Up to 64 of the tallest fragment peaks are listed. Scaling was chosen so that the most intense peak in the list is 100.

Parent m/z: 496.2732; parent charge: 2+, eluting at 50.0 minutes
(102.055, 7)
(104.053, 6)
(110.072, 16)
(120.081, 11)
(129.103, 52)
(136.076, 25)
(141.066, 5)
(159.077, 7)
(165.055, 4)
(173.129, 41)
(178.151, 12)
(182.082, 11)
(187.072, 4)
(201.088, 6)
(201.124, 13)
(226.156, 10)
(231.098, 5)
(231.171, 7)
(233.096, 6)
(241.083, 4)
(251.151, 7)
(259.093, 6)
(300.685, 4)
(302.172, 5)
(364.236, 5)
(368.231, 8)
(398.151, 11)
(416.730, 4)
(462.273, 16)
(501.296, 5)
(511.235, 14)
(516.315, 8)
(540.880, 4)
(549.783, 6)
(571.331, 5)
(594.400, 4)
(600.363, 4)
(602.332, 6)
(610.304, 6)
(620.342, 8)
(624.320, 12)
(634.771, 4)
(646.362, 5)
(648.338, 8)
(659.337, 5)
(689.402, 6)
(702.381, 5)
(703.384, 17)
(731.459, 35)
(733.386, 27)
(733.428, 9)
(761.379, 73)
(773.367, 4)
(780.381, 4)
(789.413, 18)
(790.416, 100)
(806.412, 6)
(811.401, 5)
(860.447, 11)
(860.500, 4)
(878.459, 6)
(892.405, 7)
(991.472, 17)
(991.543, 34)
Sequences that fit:
#1 MEHLIHVL | 0.99
Mods: none
Formula: C45H74N12O11S
Mass error: -0.2 ppm
Backbone bonds with an ion: 7 of 7
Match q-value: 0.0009
From protein: General vesicular transport factor p115 (USO1, O60763)
Position in protein: 62-69
Protein's organism: Homo sapiens
Observed mass: 990.532 Da
Fragment matches:
- 102.055: imm. E
- 104.053: imm. M
- 110.072: imm. H
- 231.171: y2
- 233.096: a2
- 364.236: internal-HLI
- 368.231: y3
- 398.151: b3
- 501.296: internal-HLIH
- 511.235: b4
- 594.400: y5
- 624.320: b5
- 731.459: y6
- 733.386: a6
- 761.379: b6
- 860.447: b7
- 860.500: y7
- 991.543: p

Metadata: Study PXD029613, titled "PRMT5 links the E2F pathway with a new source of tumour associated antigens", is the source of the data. Species: Homo sapiens. Recorded for this sample: strain: HCT116; material: colon cancer cells. Digestion enzyme: none used. Instrument = Orbitrap Fusion Lumos.